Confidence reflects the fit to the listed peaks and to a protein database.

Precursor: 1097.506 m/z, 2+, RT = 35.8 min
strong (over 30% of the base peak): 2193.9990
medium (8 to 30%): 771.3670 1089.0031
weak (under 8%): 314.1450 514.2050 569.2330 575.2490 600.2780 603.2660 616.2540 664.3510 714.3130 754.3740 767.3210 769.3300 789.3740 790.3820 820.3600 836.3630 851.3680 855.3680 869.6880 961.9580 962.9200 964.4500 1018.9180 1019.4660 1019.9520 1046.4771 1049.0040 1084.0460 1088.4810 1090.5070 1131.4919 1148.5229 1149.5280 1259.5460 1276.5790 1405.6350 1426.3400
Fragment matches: 767.3210 [y6], 1148.5229 [y10], 1276.5790 [y11 +Q], 1405.6350 [y12 +E], 961.9580 [y17²⁺], 1019.4660 [y18²⁺ +D], 603.2660 [b6], 789.3740 [b8 +SV], 1046.4771 [b10 +EQ], 1131.4919 [y10-NH3], 1259.5460 [y11-NH3], 771.3670 [b8-H2O], 1088.4810 [prec-H2O²⁺], 1089.0031 [prec-NH3²⁺], 2193.9990 [prec]
Top hit: VGDPFSSVEQGPQVDDDQFK, probability 90%
Formula: C95H140N24O36
Calculated monoisotopic mass: 2192.9862 Da
Share of listed intensity explained: 68%
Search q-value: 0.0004
Protein match: Aldehyde dehydrogenase domain-containing protein (CHLRE_12g500150v5, A0A2K3D399)
Organism: Chlamydomonas reinhardtii

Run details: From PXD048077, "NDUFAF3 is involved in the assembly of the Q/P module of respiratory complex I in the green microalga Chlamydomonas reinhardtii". The analysed material came from Chlamydomonas reinhardtii. The enzyme used for digestion was trypsin. Mass spectrometer: Q Exactive.